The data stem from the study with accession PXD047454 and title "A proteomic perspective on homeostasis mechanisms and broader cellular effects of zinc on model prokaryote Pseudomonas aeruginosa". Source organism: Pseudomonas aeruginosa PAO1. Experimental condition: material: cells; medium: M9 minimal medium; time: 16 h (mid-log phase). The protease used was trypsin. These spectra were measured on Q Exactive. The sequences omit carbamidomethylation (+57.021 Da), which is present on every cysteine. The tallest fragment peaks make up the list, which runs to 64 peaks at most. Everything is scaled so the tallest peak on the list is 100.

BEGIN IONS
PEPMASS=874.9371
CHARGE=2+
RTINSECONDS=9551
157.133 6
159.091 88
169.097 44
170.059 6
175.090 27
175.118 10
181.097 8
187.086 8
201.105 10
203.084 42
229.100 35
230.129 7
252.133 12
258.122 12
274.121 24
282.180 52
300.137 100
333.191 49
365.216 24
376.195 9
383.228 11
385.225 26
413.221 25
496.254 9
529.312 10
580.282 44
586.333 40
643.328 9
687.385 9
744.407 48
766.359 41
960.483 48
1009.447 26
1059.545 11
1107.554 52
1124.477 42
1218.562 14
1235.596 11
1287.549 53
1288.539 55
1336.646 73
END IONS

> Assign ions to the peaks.
333.191 y2+ +WK, 529.312 y4+ +PV, 586.333 y5+ +G, 687.385 y6+ +T, 744.407 y7+ +G, 960.483 y9+ +TD, 1107.554 y10+ +F, 1235.596 y11+ +Q, 1336.646 y12+ +T, 229.100 b2+ +MP, 300.137 b3+ +A, 413.221 b4+ +L, 496.254 b5-H2O+, 201.105 a2+, 385.225 a4+, 169.097 internal PA, 282.180 internal PAL, 383.228 internal PALT, 159.091 imm. W

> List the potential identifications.
MPALTQFTDGTGPVWK - 0.99
Looks chimeric with: AMAWYDNEWGFSNR, 2+, precursor 873.87. Ions: 175.118 y1+, 203.084 b2+, 274.121 b3+, 376.195 y3+, 580.282 y5+, 766.359 y6+, 1009.447 y8+, 1124.477 y9+